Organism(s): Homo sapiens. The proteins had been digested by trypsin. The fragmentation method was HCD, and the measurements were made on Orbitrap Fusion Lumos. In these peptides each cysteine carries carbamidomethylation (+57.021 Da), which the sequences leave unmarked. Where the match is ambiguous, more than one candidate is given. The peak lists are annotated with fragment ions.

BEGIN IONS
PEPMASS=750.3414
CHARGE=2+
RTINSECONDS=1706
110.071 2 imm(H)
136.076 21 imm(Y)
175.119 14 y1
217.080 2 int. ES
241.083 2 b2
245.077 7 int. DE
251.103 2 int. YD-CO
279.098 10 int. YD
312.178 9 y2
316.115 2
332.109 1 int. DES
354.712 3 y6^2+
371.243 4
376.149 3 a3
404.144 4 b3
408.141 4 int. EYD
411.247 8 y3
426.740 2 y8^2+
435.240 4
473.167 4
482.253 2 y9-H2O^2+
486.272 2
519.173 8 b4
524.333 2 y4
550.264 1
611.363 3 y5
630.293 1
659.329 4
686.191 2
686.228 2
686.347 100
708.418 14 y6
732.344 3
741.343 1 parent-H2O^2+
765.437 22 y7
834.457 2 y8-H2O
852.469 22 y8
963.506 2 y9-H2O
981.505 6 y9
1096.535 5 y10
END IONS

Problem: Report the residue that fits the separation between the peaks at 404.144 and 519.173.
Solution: Delta = 115.029; match: aspartate (D) (residue mass 115.027).

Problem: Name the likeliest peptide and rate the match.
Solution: (-17.03)-QEYDESGPSIVHR 0.99

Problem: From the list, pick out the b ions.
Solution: b2, b3 and b4.

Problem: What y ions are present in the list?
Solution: y1, y2, y3, y4, y5, y6, y7, y8, y9 and y10.